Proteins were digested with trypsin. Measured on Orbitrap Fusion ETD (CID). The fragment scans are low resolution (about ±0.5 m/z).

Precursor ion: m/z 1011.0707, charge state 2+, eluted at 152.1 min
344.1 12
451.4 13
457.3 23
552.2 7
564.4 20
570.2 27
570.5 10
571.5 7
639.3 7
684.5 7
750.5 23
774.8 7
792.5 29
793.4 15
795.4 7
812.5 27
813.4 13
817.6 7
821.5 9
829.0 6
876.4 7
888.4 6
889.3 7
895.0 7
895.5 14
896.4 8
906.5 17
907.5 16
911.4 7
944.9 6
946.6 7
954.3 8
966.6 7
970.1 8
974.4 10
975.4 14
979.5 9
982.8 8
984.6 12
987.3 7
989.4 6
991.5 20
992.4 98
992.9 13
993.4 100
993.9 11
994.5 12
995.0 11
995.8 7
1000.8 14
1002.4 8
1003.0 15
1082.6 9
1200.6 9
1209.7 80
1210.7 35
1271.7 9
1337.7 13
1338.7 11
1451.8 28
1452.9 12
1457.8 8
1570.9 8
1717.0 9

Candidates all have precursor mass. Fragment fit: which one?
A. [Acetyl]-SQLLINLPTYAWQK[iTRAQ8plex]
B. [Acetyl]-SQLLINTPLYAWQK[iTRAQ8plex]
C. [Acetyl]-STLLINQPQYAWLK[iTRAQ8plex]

Pick C, [Acetyl]-STLLINQPQYAWLK[iTRAQ8plex].

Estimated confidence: high, 99%
Labelled peaks: 451.4 [y1] | 564.4 [y2] | 750.5 [y3] | 821.5 [y4] | 984.6 [y5] | 1209.7 [y7] | 1337.7 [y8] | 1451.8 [y9] | 946.6 [y13²⁺] | 344.1 [b3] | 457.3 [b4] | 570.2 [b5] | 684.5 [b6] | 812.5 [b7] | 1200.6 [b10] | 1271.7 [b11] | 1457.8 [b12] | 1570.9 [b13] | 966.6 [y5-H2O] | 552.2 [b5-H2O] | 795.4 [b7-NH3] | 813.4 [b7 13C] | 1210.7 [y7 13C] | 1338.7 [y8 13C] | 1452.9 [y9 13C]